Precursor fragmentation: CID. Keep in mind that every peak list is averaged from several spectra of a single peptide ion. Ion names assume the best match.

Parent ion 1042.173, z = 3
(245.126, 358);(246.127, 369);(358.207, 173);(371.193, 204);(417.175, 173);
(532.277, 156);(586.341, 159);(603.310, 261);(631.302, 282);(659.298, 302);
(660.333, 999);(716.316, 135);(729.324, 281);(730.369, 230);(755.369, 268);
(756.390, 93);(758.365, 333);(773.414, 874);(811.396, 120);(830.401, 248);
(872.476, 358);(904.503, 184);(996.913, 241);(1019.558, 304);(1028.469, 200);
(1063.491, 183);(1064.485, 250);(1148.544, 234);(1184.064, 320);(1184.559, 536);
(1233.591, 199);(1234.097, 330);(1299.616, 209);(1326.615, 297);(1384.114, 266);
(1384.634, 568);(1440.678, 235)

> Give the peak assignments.
532.277 -> y6, 603.310 -> y7 +A, 660.333 -> y8 +G, 773.414 -> y9 +I, 872.476 -> y10 +V, 1019.558 -> y11 +F, 1063.491 -> y21^2, 1148.544 -> y23^2 +AV, 1184.064 -> y24^2 +A, 1233.591 -> y25^2 +V, 1326.615 -> y27^2 +GE, 1384.114 -> y28^2 +D, 1440.678 -> y29^2 +I, 245.126 -> b2 +ML, 358.207 -> b3 +I, 659.298 -> b6 +DGE, 758.365 -> b7 +V, 1299.616 -> b14, 996.913 -> b19^2, 371.193 -> y4-NH3, 756.390 -> y9-NH3, 811.396 -> b8-H2O, 631.302 -> a6, 730.369 -> a7, 1184.559 -> y24^2 iso1, 1234.097 -> y25^2 iso1, 1384.634 -> y28^2 iso1

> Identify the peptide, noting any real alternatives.
MLIDGEVAAVADGGHYDYDLFVIGAGSGGVR, probability 99%

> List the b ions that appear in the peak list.
b2, b3, b6, b7, b14 and b19.